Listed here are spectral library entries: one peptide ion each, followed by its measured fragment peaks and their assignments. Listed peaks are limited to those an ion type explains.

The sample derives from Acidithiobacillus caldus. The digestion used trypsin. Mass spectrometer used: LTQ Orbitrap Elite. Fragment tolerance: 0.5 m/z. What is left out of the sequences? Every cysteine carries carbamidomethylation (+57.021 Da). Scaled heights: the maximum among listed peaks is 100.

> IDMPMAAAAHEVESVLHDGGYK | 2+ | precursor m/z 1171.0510
424.24=16% [y4]
539.31=14% [y5]
676.42=17% [y6]
789.49=23% [y7]
790.47=7% [y7 iso1]
841.97=5% [y16 2+]
872.56=7% [b9]
877.55=6% [y17 2+]
888.59=5% [y8]
975.65=26% [y9]
976.59=13% [y9 iso1]
991.60=37% [b10-H2O or y19 2+]
1048.09=17% [y20-H2O 2+]
1057.12=100% [y20 2+]
1098.12=17% [b21 2+]
1104.67=14% [y10]
1138.67=24% [b11]
1139.65=12% [b11 iso1]
1203.71=12% [y11]
1204.72=10% [y11 iso1]
1237.70=14% [b12]
1238.71=11% [b12 iso1]
1314.85=5% [y12-H2O]
1315.71=5% [y12-NH3]
1332.77=22% [y12]
1333.73=11% [y12 iso1]
1366.77=25% [b13]
1367.75=13% [b13 iso1]
1453.72=6% [b14]
1469.83=47% [y13]
1470.84=41% [y13 iso1]
1534.85=10% [b15-H2O]
1540.82=28% [y14]
1541.78=19% [y14 iso1]
1552.82=10% [b15]
1553.76=10% [b15 iso1]
1611.82=22% [y15]
1665.98=18% [b16]
1666.89=14% [b16 iso1]
1682.89=14% [y16]
1683.96=6% [y16 iso1]
1753.89=6% [y17]
1754.97=5% [y17 iso1]
1917.95=12% [b18]
1918.98=13% [b18 iso1]
Estimated probability: 99%

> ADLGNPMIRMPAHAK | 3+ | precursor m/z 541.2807
187.05=4% [b2]
300.12=5% [b3]
339.13=5% [b4-H2O]
357.09=3% [b4]
454.21=6% [b5-NH3]
471.19=6% [b5]
479.26=33% [y13 3+]
523.23=8% [y5]
576.31=66% [y10 2+]
633.37=19% [y11 2+]
661.83=100% [y12 2+]
718.37=74% [y13 2+]
775.91=9% [y14 2+]
794.37=3% [b8-H2O]
795.37=4% [b8-NH3]
Estimated probability: 99%

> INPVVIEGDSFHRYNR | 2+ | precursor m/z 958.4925
424.29=5% [b4]
452.25=7% [y3]
506.31=10% [b5-NH3]
523.34=11% [b5]
576.31=11% [y9 2+]
591.38=4% [y4-NH3]
619.43=4% [b6-NH3]
636.45=6% [b6]
728.42=5% [y5-NH3]
746.89=4% [y12 2+]
748.46=5% [b7-NH3]
765.49=10% [b7]
766.45=5% [b7 iso1]
844.95=19% [y14 2+]
919.51=11% [b9-H2O]
937.52=23% [b9]
949.52=42% [prec-H2O 2+]
962.48=16% [y7-NH3]
979.51=100% [y7]
980.52=35% [y7 iso1]
1076.51=7% [y8-H2O]
1134.53=15% [y9-NH3]
1135.49=5% [y9-NH3 iso1]
1151.56=14% [y9]
1152.54=5% [y9 iso1]
1263.51=9% [y10-NH3]
1264.59=6% [y10-NH3 iso1]
1376.58=11% [y11-NH3]
1377.64=6% [y11-NH3 iso1]
1464.70=4% [b13]
1475.70=8% [y12-NH3]
1476.78=4% [y12-NH3 iso1]
1741.75=7% [b15]
1742.78=10% [b15 iso1]
Estimated probability: 99%

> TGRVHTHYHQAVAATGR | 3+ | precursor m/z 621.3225
395.14=10% [b7 2+]
404.30=7% [y4]
455.76=25% [y9 2+]
475.26=29% [y5]
545.30=26% [b9 2+]
574.34=37% [y6]
609.32=57% [b10 2+]
645.39=100% [y7]
694.38=24% [b12 2+]
756.38=44% [b14-H2O 2+ or y8-NH3]
773.43=68% [y8]
789.46=23% [b7]
843.49=12% [y15-H2O 2+]
910.49=29% [y9]
911.46=7% [y9 iso1]
952.47=15% [b8]
953.48=11% [b8 iso1]
1073.55=6% [y10]
1089.56=4% [b9]
Estimated probability: 99%